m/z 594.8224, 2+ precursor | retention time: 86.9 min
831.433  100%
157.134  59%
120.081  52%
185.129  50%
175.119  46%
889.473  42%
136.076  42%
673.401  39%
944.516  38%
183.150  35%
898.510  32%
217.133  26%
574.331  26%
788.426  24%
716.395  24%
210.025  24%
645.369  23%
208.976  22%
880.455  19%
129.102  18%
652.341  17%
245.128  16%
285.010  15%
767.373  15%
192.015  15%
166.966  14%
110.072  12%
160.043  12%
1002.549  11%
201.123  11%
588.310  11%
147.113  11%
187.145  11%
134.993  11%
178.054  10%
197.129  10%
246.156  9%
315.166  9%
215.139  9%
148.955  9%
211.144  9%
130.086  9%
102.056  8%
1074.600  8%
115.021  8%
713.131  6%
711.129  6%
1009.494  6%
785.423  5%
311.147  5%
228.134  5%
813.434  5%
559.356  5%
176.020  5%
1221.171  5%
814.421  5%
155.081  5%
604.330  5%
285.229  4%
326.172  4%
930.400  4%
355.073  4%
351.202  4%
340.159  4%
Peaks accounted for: [(175.119, "y1+ +R"), (574.331, "y6+"), (645.369, "y7+ +A"), (831.433, "y9+ +S(+27.99)A"), (944.516, "y10+ +I"), (245.128, "b2+ +FP"), (217.133, "a2+"), (326.172, "internal-PIS(+27.99)"), (120.081, "Imm-F")]
Potential peptides:
* FPIS(+27.99)AAGAASLR	0.90
Formula: C53H85N15O16; Calculated mass: 1187.6299 Da; Share of listed intensity explained: 30%; Precursor neutral mass: 1187.630 Da

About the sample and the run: Digested with trypsin. Acquisition was done on Q Exactive HF.